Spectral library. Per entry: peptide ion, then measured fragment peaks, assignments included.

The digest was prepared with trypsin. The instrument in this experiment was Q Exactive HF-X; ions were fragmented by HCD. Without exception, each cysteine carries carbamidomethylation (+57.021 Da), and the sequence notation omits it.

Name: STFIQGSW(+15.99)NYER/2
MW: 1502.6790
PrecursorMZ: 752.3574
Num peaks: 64
101.0726 82 immonium Q
110.0729 129
120.0826 832 immonium F
129.1040 192
130.0879 68
136.0775 131 immonium Y
143.1199 130
147.1148 157
161.0942 55 a2
171.0789 75 b2-H2O
171.1150 66
175.1213 182 y1
185.1675 87
189.0894 113 b2
200.1421 166
204.1373 77
213.1629 120
215.1427 60
223.1585 186
228.1375 121
233.1680 260 int FI-CO
242.1532 84 int IQ
251.1536 144
260.1093 62
261.1622 86 int FI
273.1264 52
294.1840 81
304.1666 78 y2
310.1811 68
315.1692 71
318.1490 874 b3-H2O
336.1599 430 b3
412.1870 59
421.2504 99 a4
439.2215 69
449.2452 101 b4
488.2526 77
493.2362 65
507.2649 99
508.2673 154
519.2271 108 y8-H2O++
525.2755 54
526.2642 243
581.2759 75 y4
639.3574 95
734.3728 71
761.3945 115
783.3521 83 y5
833.4474 169
870.3871 149 y6
914.5816 124
917.4810 113
927.4077 999 y7
932.5203 102
1003.5635 92
1037.4624 77
1038.4429 201 y8-NH3
1055.4672 839 y8
1074.5835 59
1168.5531 256 y9
1189.6128 59
1254.5847 133
1276.6665 78
1315.6189 79 y10
Conf.: probable, 90%